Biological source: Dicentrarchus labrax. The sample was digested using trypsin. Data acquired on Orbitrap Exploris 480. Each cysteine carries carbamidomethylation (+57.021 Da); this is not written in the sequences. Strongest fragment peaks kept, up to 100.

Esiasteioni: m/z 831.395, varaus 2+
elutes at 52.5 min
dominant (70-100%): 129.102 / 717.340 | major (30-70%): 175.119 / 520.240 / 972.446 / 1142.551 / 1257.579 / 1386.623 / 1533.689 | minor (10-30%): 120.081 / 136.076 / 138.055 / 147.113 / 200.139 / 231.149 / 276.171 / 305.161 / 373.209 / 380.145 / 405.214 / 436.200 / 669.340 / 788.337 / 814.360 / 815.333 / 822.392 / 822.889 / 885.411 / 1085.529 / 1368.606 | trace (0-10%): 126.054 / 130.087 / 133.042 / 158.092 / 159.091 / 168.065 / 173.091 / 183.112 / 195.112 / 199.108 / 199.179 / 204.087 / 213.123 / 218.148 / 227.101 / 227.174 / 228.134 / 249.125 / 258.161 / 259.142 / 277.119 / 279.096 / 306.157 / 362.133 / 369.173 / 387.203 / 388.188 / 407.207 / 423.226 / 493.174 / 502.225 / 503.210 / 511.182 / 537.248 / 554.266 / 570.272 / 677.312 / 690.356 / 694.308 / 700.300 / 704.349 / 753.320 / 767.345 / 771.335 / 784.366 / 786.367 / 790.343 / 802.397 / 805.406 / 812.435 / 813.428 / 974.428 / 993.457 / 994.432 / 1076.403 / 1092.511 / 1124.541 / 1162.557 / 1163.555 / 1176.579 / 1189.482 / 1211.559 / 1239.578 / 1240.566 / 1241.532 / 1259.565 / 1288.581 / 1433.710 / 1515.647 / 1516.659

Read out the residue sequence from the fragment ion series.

The neutral mass is 1660.775 Da for the 2+ precursor at m/z 831.395.

In the y series, reading runs from the C-terminus and begins at water plus a proton (19.018):
y1 175.119: +156.101 = R
y2 306.157: +131.038 = M
y3 407.207: +101.050 = T
y4 570.272: +163.065 = Y
y5 669.340: +99.068 = V
y6 784.366: +115.026 = D
y7 885.411: +101.045 = T
y8 972.446: +87.035 = S
y9 1085.529: +113.083 = L/I
y10 1142.551: +57.022 = G
y11 1257.579: +115.028 = D
y12 1386.623: +129.044 = E
y13 1533.689: +147.066 = F
Remainder from the last y ion to MH+: 128.09 = K

b ladder, starting at 1.007 for a proton, read from the N-terminus:
b2 276.171: +275.164 = a gap that fits F + K (order open)
b3 405.214: +129.043 = E
b4 520.240: +115.026 = D
b? 993.457: +473.217 = an unresolved gap

The peptide KFEDGLSTDVYTMR is the match, with a theoretical mass of 1660.777 Da. The masses do not tell L from I, so that choice is not read from the ladders.

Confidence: very strong
Interpreted peaks: {"y1": 175.119, "y2": 306.157, "y3": 407.207, "y4": 570.272, "y5": 669.340, "y6": 784.366, "y7": 885.411, "y8": 972.446, "y9": 1085.529, "y10": 1142.551, "y11": 1257.579, "y12": 1386.623, "y13": 1533.689, "y13²⁺": 767.345, "b2": 276.171, "b3": 405.214, "b4": 520.240, "b9": 993.457, "y1-NH3": 158.092, "y10-H2O": 1124.541, "y11-H2O": 1239.578, "y12-H2O": 1368.606, "y13-NH3": 1516.659, "b2-H2O": 258.161, "b2-NH3": 259.142, "b3-H2O": 387.203, "b3-NH3": 388.188, "b4-H2O": 502.225, "b4-NH3": 503.210, "p-H2O²⁺": 822.392, "p-NH3²⁺": 822.889, "int(FE-CO)": 249.125, "int(FE)": 277.119, "Imm-F": 120.081, "Imm-Y": 136.076}